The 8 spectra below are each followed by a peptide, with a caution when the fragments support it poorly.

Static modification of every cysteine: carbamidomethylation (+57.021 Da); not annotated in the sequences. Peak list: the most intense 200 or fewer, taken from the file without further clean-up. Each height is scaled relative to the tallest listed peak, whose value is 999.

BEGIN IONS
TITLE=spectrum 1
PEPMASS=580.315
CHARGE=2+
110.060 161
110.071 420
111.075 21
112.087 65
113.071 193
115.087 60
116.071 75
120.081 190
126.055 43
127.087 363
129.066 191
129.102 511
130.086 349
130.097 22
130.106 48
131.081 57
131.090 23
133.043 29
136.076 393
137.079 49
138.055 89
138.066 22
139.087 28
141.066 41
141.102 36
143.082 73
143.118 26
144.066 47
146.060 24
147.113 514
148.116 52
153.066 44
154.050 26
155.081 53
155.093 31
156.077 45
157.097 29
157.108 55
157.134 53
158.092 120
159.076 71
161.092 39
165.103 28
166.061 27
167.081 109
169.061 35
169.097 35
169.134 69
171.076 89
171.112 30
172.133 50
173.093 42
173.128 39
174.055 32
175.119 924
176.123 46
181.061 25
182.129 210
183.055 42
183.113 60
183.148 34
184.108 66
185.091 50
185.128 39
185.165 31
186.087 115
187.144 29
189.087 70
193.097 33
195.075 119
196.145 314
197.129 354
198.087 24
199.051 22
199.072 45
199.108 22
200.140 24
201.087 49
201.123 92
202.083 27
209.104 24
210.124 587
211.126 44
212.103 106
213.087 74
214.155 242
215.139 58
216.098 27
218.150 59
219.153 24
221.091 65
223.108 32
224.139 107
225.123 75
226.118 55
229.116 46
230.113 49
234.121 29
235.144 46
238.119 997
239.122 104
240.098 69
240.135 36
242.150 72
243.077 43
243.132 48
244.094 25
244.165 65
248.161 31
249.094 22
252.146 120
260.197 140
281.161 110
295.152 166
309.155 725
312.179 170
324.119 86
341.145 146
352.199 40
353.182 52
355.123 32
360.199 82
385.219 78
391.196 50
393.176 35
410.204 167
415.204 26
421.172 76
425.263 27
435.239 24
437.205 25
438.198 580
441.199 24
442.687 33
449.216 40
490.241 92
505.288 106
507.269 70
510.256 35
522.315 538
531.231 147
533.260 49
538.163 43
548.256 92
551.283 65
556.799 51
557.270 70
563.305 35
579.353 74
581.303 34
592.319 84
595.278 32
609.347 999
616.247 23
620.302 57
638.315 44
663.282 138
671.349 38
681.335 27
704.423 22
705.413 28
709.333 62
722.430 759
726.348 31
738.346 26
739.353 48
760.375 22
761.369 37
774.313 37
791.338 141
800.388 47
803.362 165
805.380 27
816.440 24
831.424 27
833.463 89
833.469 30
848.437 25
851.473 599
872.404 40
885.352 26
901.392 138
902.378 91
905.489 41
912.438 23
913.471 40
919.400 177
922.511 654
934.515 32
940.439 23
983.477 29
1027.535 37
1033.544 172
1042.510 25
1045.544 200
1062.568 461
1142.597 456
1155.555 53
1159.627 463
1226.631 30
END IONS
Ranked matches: unassigned

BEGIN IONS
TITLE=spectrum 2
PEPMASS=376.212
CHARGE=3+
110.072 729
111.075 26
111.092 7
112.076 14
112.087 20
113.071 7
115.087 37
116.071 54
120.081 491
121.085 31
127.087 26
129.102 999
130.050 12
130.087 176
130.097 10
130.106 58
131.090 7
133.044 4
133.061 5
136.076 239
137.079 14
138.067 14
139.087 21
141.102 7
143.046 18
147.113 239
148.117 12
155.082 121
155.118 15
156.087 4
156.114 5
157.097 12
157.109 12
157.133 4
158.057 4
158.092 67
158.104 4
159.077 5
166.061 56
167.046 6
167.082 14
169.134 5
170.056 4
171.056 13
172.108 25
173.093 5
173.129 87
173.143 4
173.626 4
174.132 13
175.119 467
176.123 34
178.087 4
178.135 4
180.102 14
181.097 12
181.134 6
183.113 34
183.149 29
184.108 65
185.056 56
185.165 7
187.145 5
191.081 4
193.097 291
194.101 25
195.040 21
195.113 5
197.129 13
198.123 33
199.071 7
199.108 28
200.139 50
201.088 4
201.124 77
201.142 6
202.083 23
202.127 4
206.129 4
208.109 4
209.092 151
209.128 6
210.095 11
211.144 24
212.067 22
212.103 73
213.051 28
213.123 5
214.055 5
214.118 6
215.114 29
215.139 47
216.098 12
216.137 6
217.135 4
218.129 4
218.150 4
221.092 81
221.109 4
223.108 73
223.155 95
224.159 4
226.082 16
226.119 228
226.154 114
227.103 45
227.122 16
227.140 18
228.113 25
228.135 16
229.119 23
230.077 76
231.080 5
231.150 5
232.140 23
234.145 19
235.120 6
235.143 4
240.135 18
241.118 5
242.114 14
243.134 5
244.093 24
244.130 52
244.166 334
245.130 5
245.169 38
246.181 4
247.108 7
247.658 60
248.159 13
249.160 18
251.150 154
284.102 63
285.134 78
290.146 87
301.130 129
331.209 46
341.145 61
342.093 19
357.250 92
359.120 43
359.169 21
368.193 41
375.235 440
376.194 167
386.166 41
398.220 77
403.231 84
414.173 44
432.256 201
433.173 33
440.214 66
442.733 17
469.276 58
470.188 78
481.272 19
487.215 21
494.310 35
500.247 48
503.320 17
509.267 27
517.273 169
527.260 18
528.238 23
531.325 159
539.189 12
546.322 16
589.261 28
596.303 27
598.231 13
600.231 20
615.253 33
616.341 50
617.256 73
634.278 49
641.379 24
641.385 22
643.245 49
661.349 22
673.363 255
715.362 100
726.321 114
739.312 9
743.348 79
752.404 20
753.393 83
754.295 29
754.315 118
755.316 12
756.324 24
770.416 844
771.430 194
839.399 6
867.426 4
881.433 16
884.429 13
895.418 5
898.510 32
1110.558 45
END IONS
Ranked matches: {"IDKPGVNIDR": "99%"}
Monoisotopic mass: 1125.6142 Da
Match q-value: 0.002
Annotated peaks: 112.087 imm. R-NH3; 157.109 y1-H2O; 158.092 y1-NH3; 175.119 y1; 176.123 y1 M+1; 201.124 a2; 202.127 a2 M+1; 290.146 y2; 368.193 internal PGVN; 403.231 y3; 500.247 y4-NH3; 517.273 y4; 596.303 internal PGVNID; 616.341 y5; 673.363 y6; 752.404 y7-H2O; 753.393 y7-NH3; 770.416 y7; 898.510 y8

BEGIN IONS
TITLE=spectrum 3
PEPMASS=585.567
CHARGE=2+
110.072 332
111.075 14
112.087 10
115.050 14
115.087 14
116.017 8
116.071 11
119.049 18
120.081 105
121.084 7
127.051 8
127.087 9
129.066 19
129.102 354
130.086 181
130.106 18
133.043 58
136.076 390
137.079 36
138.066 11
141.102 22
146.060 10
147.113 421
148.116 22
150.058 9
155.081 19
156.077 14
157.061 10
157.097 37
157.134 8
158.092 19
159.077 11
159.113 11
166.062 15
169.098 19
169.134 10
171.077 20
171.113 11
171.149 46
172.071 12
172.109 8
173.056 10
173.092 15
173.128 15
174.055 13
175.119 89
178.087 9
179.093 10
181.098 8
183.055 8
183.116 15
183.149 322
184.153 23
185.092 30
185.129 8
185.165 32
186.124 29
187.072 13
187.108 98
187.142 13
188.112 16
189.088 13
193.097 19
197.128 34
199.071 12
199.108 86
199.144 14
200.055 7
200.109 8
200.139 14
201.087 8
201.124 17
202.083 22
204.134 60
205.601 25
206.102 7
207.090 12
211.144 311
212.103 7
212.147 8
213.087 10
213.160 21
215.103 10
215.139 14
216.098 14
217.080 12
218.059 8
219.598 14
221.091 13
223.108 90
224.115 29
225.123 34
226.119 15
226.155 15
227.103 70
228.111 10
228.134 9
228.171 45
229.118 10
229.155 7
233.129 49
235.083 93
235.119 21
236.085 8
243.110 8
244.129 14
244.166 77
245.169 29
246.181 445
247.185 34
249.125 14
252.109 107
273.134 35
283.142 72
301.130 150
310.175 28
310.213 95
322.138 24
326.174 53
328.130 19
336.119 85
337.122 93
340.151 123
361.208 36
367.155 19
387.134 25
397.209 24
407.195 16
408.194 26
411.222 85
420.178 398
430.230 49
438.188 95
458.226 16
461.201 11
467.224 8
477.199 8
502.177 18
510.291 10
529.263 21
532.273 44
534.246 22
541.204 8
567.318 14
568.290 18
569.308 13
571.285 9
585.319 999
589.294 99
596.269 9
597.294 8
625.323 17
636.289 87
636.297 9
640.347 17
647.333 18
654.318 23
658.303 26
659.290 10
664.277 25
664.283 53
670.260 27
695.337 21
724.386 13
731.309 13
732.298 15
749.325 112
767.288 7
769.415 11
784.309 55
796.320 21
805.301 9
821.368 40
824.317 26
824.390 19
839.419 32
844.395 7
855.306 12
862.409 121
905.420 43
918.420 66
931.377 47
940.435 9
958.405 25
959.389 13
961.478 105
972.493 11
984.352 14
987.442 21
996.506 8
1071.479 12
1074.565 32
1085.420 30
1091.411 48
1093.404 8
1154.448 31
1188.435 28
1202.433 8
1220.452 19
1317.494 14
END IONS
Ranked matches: no confident match

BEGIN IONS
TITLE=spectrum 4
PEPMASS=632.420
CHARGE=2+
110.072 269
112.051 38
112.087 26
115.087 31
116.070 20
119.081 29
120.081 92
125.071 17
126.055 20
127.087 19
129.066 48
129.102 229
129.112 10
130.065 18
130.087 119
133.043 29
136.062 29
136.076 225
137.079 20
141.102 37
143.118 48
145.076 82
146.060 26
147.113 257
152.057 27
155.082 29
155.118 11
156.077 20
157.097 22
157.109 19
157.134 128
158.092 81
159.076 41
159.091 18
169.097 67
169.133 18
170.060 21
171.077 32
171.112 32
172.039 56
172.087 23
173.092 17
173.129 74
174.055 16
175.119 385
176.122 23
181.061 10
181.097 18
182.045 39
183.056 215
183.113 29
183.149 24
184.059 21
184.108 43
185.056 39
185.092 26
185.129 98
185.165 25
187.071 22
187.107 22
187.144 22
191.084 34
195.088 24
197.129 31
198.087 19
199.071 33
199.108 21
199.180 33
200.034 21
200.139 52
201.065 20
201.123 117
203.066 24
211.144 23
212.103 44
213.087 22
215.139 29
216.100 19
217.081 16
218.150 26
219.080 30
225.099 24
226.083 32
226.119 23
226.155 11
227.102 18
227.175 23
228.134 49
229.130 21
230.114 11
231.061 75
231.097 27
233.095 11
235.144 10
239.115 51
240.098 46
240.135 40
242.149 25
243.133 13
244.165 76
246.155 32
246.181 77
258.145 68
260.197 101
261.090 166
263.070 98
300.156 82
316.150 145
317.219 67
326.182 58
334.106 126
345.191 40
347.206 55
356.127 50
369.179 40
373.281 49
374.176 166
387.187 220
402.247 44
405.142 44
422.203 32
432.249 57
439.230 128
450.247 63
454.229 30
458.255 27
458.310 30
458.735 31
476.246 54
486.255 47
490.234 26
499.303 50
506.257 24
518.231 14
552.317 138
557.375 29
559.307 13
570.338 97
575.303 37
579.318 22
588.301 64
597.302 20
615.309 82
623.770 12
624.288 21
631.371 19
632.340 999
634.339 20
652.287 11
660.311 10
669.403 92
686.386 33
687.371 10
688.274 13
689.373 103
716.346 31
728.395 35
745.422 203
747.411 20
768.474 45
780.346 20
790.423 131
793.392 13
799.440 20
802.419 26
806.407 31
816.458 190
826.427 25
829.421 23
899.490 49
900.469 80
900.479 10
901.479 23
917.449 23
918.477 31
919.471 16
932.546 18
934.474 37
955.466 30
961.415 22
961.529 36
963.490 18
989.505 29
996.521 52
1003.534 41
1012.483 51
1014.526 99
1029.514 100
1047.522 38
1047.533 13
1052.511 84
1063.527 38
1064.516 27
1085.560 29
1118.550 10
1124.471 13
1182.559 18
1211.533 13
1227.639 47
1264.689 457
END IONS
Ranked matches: unknown

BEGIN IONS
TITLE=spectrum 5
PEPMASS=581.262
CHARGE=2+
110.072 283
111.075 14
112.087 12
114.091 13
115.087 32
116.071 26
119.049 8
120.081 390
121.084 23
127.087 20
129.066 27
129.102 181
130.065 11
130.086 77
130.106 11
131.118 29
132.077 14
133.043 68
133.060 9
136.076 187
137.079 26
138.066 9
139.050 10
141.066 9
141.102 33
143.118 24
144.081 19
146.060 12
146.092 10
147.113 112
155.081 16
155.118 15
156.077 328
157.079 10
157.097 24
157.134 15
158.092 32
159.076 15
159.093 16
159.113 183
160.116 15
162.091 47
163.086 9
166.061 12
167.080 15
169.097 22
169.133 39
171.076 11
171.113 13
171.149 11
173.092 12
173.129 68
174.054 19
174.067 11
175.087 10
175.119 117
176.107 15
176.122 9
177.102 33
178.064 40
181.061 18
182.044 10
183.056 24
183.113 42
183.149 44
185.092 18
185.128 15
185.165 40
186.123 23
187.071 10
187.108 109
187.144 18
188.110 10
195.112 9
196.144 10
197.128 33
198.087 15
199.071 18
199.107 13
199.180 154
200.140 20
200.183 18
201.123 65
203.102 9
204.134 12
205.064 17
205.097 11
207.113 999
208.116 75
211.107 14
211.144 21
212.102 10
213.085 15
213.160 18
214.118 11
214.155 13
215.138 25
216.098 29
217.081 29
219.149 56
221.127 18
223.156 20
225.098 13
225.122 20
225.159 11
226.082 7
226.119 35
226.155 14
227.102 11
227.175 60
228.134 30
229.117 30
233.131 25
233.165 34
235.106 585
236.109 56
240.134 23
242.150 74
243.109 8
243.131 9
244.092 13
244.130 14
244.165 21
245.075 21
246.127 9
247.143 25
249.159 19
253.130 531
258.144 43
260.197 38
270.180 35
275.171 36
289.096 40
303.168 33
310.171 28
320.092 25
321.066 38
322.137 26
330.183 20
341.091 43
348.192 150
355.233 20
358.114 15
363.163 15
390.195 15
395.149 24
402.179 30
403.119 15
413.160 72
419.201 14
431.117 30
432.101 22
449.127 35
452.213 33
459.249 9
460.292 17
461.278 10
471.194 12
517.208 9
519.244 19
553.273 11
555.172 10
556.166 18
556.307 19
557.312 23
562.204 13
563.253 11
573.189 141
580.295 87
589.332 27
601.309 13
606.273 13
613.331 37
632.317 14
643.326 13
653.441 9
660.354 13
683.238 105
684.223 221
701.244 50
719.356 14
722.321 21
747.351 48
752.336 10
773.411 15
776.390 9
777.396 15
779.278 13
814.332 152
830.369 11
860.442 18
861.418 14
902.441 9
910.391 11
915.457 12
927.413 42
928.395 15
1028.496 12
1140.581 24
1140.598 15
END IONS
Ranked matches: no peptide assigned

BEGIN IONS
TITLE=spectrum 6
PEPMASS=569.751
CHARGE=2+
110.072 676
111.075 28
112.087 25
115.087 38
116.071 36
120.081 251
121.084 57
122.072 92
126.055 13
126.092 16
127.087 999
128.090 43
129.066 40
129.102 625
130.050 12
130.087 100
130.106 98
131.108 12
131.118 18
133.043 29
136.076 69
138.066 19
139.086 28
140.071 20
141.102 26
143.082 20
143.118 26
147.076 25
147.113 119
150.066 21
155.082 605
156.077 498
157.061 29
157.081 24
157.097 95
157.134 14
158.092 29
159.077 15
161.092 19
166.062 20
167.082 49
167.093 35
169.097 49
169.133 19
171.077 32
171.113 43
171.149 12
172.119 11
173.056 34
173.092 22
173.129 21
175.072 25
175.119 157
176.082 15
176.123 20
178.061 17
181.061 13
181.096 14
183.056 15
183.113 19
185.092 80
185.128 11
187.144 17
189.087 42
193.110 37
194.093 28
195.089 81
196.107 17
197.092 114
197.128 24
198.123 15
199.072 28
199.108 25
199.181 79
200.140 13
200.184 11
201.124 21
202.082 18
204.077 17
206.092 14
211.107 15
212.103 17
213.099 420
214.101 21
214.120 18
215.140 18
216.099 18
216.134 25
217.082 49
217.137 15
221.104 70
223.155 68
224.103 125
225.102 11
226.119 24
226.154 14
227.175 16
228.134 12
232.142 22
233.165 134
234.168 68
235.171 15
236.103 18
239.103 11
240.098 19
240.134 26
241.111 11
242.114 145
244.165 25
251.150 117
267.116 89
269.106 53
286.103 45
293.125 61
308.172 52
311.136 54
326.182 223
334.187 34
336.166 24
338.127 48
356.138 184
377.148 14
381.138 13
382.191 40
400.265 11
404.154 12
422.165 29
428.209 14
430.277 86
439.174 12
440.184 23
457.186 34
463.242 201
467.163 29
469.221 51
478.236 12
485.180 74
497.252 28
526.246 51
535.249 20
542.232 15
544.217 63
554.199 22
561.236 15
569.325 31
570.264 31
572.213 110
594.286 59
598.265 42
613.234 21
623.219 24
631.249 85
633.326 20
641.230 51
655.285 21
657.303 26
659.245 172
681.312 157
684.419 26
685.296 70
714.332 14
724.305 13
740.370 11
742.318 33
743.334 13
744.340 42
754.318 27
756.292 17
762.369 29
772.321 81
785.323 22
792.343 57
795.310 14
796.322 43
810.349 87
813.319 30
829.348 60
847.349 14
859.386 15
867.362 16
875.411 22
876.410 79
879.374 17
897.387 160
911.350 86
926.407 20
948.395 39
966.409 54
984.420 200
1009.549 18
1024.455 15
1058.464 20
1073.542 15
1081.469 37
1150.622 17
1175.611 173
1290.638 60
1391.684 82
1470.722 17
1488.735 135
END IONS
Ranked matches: no confident match

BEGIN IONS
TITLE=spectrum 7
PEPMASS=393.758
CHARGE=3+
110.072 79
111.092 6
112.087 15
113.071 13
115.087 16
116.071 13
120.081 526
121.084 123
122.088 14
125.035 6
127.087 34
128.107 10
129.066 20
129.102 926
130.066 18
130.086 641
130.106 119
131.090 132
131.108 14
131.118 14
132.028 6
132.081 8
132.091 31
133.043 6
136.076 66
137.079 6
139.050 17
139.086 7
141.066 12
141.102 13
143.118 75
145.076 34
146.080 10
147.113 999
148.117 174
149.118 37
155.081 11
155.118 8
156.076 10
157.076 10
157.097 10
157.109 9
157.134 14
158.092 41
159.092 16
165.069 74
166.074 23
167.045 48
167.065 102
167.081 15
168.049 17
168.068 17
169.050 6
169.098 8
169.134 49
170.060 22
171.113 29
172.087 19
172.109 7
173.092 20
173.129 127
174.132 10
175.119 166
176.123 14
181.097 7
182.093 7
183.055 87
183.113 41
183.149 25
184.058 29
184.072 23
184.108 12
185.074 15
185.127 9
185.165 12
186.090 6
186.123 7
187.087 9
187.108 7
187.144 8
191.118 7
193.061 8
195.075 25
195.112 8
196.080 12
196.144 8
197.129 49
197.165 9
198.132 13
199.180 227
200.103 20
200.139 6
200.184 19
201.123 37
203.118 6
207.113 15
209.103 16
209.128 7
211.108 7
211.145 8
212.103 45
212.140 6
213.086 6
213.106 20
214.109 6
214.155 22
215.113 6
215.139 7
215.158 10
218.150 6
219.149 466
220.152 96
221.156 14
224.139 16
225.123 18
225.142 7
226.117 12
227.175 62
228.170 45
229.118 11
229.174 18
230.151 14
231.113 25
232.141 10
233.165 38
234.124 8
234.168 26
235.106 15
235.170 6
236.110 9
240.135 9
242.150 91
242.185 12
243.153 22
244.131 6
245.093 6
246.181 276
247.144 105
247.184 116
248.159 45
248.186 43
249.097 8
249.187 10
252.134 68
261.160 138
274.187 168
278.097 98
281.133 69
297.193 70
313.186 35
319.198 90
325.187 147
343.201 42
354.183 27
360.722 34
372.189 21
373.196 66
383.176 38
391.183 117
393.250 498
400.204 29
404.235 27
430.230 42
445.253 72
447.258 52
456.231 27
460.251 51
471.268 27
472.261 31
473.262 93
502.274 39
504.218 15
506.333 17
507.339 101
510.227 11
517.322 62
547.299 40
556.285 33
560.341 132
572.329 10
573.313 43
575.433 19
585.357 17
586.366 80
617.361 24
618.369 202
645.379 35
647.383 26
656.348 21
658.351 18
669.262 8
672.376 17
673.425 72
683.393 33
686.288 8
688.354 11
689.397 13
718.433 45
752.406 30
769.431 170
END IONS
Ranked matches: unassigned

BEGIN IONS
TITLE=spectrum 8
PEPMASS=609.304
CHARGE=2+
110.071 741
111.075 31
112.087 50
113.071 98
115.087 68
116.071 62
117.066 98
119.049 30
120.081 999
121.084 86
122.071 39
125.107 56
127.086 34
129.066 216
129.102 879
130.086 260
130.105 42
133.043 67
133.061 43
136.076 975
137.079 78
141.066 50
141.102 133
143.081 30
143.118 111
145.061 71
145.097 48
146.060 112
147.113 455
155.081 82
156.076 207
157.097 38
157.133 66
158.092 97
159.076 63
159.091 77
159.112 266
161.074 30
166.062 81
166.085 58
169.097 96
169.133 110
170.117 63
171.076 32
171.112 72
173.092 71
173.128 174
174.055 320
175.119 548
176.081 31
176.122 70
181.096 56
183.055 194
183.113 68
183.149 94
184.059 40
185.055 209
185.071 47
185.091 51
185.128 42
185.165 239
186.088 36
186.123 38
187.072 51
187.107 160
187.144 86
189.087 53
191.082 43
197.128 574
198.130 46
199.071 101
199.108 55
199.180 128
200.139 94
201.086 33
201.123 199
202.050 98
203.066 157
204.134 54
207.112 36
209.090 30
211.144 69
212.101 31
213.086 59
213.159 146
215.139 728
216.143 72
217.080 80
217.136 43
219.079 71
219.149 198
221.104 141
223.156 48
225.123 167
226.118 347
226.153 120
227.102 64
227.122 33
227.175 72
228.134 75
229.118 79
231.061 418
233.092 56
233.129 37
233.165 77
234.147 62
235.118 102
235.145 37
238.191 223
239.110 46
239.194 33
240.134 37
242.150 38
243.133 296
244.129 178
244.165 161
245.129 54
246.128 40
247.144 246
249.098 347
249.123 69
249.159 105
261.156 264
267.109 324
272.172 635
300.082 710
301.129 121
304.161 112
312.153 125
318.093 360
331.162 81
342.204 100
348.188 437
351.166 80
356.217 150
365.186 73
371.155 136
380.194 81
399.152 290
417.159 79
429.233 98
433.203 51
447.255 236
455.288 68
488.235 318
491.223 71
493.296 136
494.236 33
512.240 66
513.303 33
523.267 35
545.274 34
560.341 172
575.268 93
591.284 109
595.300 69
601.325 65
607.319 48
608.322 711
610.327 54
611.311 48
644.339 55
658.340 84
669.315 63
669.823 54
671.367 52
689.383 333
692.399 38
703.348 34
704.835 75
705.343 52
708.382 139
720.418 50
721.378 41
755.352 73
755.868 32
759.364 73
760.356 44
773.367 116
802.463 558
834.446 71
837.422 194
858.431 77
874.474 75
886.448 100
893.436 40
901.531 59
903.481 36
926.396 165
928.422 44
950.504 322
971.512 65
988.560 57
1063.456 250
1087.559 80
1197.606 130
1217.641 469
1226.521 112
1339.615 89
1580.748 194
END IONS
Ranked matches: no reliable match

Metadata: The study covers Spodoptera frugiperda and Trichoplusia ni. Enzymatic digestion was performed using trypsin. Charge deconvolution was applied to those fragments whose charge was readable.